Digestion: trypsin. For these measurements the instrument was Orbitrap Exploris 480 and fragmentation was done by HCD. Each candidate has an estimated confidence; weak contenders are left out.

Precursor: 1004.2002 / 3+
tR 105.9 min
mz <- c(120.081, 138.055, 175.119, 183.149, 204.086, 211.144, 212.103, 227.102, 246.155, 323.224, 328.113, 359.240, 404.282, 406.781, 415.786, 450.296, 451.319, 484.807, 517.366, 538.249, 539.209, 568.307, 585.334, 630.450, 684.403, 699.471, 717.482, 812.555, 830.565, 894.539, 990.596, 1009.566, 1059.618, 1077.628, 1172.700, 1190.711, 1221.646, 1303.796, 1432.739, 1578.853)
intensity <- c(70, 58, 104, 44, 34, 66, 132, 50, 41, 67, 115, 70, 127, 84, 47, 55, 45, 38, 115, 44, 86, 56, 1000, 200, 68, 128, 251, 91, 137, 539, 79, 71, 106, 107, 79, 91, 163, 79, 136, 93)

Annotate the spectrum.
y_1+ 175.12
y_2+ 246.16
y_3+ 359.24
y_5+ 585.33
y_6+ 684.40
y_8+ 894.54
y_9+ 1009.57
y_11+ 1221.65
y_13+ 1432.74
b_1+ 404.28
b_2+ 517.37
b_3+ 630.45
b_4+ 717.48
b_5+ 830.57
b_6+ 990.60
b_7+ 1077.63
b_8+ 1190.71
b_9+ 1303.80
b_11+ 1578.85
y_5-NH3+ 568.31
b_4-H2O+ 699.47
b_5-H2O+ 812.56
b_7-H2O+ 1059.62
b_8-H2O+ 1172.70
PL-CO internal 183.15
PL internal 211.14
PN internal 212.10
PE internal 227.10
PDD internal 328.11
PDDPL internal 538.25
PNPDD internal 539.21

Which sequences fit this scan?
(+304.21)-VLLSIC(+57.02)SLLC(+57.02)DPNPDDPLVPEIAR
Chance of being right: 99%

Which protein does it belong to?
Ubiquitin-conjugating enzyme E2 D2 (UBE2D2, P62837), residues 102 to 125 (shared; other genes: 1).

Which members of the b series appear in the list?
b1, b2, b3, b4, b5, b6, b7, b8, b9 and b11.